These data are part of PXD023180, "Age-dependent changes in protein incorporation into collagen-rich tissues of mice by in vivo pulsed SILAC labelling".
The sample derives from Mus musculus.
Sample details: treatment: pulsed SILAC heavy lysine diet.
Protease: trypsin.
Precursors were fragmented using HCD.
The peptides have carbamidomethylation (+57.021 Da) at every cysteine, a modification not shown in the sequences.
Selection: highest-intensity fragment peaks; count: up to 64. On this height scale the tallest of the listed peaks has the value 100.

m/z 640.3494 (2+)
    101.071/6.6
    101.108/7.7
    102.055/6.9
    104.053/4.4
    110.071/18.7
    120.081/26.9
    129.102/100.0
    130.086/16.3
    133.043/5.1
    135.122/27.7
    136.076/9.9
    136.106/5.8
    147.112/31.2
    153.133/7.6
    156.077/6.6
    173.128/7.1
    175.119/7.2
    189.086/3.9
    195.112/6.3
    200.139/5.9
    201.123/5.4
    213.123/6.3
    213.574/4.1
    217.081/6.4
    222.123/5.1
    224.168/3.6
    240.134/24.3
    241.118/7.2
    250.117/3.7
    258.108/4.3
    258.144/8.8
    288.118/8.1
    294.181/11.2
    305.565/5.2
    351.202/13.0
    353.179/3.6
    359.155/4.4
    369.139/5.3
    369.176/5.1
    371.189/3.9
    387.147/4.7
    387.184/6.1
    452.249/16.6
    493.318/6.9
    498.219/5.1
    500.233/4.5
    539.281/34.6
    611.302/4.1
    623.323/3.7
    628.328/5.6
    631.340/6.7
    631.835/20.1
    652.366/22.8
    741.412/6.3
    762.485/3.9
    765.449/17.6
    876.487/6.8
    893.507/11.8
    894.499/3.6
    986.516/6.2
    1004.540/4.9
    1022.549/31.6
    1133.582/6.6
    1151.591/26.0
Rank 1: KEEQLLSTGFK, probability 0.99
Elemental formula: C57H94N14O19 | Calculated mass: 1278.6820 Da | Bonds covered: 10 of 10 | Organism: Mus musculus | Specificity: one end was not made by the enzyme
Explained peaks:
- 129.10: y1-18
- 539.28: y5
- 1022.55: y9
- 147.11: y1
- 120.08: immonium F
- 1151.59: y10
- 240.13: b2-18
- 652.37: y6
- 631.84: prec-17^2+
- 765.45: y7
- 452.25: y4
- 130.09: y1-17
- 351.20: y3
- 893.51: y8
- 294.18: y2
- 258.14: b2
- 101.11: a1
- 241.12: b2-17
- 173.13: int(LS-28)
- 102.06: immonium E
- 876.49: y8-17
- 631.34: prec-18^2+
- 1133.58: b10
- 101.07: immonium Q
- 741.41: b6
- 986.52: b9
- 387.18: b3
- 628.33: b5
- 201.12: int(LS)
- 369.14: int(EEQ-18)
- 369.18: b3-18
- 498.22: b4-17
- 1004.54: y9-18
- 387.15: int(EEQ)
- 500.23: int(EEQL)
- 258.11: int(EQ)
- 611.30: b5-17
- 189.09: int(ST)
- 371.19: int(EQL)
- 353.18: int(EQL-18)